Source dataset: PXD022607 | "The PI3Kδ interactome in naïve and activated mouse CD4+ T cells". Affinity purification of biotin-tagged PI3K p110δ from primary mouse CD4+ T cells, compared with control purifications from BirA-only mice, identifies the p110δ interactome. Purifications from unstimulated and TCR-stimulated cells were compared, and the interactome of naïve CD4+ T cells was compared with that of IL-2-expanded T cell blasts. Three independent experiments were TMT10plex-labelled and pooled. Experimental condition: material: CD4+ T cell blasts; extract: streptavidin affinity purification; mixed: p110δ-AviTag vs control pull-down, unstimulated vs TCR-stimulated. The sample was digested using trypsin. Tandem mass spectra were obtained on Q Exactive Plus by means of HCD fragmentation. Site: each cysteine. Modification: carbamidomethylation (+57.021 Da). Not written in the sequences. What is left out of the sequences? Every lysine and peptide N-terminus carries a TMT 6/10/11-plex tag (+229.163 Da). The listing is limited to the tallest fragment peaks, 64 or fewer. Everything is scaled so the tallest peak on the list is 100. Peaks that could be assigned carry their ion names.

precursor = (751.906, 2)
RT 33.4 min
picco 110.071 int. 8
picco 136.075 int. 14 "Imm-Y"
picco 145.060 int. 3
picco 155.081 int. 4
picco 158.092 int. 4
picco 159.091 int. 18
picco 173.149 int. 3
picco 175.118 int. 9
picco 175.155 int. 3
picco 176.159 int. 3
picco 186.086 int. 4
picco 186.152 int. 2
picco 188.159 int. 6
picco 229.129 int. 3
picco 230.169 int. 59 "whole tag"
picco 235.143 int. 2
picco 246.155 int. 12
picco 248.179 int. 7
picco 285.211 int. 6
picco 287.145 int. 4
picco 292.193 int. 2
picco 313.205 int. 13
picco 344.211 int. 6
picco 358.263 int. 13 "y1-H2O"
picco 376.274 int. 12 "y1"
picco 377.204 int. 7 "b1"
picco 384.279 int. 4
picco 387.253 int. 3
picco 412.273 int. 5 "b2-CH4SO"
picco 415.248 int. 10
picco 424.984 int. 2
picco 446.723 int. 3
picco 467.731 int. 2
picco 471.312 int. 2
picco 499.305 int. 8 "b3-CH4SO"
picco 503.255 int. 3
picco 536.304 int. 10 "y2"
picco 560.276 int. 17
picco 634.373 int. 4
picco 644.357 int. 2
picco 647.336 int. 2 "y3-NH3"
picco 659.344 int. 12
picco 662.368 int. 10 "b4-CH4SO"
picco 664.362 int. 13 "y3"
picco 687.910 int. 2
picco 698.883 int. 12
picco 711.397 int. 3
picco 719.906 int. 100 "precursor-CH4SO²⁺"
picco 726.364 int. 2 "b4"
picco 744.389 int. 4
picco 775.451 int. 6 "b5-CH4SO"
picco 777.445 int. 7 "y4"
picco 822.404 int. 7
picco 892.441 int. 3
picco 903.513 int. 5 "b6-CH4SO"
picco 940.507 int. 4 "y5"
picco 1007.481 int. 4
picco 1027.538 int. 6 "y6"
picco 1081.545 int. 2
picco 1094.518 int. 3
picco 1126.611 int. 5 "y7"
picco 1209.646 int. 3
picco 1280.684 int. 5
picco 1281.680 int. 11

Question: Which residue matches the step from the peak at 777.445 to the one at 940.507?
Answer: That is a gap of 163.062, so it matches tyrosine (Y) (residue mass 163.063).

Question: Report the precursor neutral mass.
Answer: Neutral mass: 1501.797 Da; formula: (m/z − 1.00728) × 2.

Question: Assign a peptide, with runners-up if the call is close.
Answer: M[Oxidation]VSYIQCK
How sure: 99%

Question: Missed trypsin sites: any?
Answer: No.